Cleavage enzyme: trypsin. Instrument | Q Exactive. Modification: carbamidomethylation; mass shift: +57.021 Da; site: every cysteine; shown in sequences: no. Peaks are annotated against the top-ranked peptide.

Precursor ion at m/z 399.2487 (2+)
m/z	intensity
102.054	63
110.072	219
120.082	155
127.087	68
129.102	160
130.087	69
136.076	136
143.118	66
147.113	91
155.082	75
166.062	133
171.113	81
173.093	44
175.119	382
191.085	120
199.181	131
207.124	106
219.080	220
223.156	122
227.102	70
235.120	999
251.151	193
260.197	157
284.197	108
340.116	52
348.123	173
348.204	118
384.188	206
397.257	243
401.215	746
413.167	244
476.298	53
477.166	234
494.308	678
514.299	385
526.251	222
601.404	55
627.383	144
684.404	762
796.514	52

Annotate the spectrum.
imm(E) = 102.05, a2 = 143.12, b2 = 171.11, y1 = 175.12, b3 = 284.20, y3-17 = 384.19, y3 = 401.22, y4 = 514.30, y5 = 627.38, y6 = 684.40

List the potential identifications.
LGIIPER, probability 0.99
Further peaks fit a co-eluting peptide: M[+15.9949]AEEIIPHLK [z=3] - y1 = 147.11, b2 = 219.08, y2 = 260.20, b3 = 348.12, y3 = 397.26, b4 = 477.17, y4 = 494.31